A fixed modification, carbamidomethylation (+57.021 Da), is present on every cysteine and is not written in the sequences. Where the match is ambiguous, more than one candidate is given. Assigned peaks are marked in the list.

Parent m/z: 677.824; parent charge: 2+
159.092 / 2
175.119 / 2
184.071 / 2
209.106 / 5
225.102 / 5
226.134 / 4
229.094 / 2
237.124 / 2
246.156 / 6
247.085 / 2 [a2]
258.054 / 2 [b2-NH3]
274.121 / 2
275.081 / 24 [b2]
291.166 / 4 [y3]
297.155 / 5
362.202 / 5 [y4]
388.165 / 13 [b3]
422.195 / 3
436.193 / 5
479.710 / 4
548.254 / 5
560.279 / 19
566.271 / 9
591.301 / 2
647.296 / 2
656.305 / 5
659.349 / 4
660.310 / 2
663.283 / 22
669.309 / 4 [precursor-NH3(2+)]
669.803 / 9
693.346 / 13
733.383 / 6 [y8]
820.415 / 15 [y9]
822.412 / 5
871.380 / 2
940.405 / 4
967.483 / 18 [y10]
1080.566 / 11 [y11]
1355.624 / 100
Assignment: NCLFSGTNVASGK
Match probability: 0.99
Modifications: only the fixed ones
Calculated mass: 1353.6347 Da
Matched intensity: 30%
Protein match: Calcium-transporting ATPase (sca-1, G5EEK8)
Residues: 208-220
Species: Caenorhabditis elegans
Observed mass: 1353.633 Da
Residues the ladder does not order: N1-C2, G6-V9, S11-K13

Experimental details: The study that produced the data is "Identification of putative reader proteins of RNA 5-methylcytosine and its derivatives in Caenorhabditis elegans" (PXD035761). Sampled organism(s): Caenorhabditis elegans. Recorded for this sample: material: whole worm lysate, RNA bait pulldown; time: gravid adult; medium: NGM plates with E. coli HB101. Proteolytic enzyme: trypsin. These spectra were measured on Q Exactive. Note that fragments of known charge are reported as if singly charged.